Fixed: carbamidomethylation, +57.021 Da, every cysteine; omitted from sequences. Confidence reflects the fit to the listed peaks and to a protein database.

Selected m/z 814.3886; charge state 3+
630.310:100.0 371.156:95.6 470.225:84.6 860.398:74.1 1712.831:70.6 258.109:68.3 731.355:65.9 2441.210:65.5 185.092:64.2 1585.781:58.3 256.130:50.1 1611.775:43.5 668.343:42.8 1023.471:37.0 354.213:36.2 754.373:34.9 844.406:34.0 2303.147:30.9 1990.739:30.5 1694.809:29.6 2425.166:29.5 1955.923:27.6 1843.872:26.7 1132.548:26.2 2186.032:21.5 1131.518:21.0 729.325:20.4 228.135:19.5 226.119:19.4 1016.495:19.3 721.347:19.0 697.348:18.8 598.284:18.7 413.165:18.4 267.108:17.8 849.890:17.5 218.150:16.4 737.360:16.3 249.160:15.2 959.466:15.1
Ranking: unknown
Neutral mass: 2440.144 Da

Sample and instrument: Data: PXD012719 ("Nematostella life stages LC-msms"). Sample origin: Nematostella vectensis. The peptides result from digestion with trypsin. Mass spectrometer: Q Exactive. These are deconvoluted peaks, so an ion of higher charge, the precursor included, can appear at its 1+ m/z.